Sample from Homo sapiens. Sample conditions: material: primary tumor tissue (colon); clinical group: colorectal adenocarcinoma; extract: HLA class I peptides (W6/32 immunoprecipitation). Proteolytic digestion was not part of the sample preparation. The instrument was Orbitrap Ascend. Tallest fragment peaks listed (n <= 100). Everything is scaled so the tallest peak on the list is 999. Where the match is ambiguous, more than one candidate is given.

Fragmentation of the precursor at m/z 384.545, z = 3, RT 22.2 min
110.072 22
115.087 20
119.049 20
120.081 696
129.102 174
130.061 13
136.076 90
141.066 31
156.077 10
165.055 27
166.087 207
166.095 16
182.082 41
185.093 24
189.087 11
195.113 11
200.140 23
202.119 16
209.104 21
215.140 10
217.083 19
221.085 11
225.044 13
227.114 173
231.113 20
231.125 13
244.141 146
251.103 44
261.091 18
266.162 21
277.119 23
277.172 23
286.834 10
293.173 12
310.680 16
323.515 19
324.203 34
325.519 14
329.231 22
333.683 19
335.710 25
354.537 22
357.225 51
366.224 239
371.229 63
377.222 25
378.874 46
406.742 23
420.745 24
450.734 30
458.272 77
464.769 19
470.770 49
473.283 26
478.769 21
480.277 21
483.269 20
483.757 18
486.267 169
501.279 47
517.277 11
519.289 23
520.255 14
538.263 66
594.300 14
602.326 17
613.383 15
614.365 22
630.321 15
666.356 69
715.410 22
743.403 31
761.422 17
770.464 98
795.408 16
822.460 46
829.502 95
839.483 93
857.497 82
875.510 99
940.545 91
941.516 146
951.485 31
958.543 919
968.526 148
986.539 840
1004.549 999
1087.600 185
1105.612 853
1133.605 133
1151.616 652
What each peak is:
120.081,imm F
166.087,y1
227.114,b2-NH3
244.141,b2
277.119,y2-H2O
329.231,a3
333.683,y5(2+)
357.225,b3
371.229,internal-LEK
377.222,b6-NH3(2+)
458.272,a4
486.267,b4
501.279,internal-EKRS
520.255,y4-H2O
538.263,y4
614.365,b5
666.356,y5
770.464,b6
795.408,y6
829.502,a7
839.483,b7-H2O
857.497,b7
958.543,a8
968.526,b8-H2O
986.539,b8
1151.616,parent
Potential peptides:
* SRLEKRSEF (confident)
Modifications: none | Formula: C49H82N16O16 | Calculated monoisotopic mass: 1150.6095 Da | Cleavages seen: 7 of 8 | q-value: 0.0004 | Organism: Homo sapiens | Precursor neutral mass: 1150.613 Da